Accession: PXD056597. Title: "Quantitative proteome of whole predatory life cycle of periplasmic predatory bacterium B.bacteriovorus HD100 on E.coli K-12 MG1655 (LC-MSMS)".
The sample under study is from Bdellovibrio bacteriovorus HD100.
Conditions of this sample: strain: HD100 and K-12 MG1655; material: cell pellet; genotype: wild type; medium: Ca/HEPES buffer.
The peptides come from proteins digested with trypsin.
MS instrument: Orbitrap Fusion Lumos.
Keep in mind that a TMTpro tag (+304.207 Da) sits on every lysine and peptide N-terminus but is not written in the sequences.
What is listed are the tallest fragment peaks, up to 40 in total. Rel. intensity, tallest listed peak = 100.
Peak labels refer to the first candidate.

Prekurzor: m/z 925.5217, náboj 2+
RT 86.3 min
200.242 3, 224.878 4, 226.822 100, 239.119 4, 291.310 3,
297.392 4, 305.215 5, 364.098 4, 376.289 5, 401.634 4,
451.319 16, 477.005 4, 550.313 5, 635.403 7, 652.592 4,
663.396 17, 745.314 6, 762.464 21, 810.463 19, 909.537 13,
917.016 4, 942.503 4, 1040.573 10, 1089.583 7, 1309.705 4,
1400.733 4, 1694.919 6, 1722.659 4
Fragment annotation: [(451.319, "y1 +K"), (810.463, "y4 +PFD"), (550.313, "b3 +TGS"), (663.396, "b4 +I"), (762.464, "b5 +V"), (909.537, "b6 +F"), (1040.573, "b7 +M"), (635.403, "a4"), (305.215, "intact tag")]
Possible sequences: {"TGSIVFMPFDK": "very strong"}
PTMs: only the fixed ones; Formula: C74[13C]14H138N14[15N]4O22S; Calculated mass: 1849.0305 Da; Explained intensity: 39%; Source protein: Prolyl oligopeptidase family protein (Bd3466, Q6MHS4); Location: 311-321; Species: Bdellovibrio bacteriovorus; Neutral mass: 1849.029 Da; Residues whose order the peaks leave open: T1-S3, P8-D10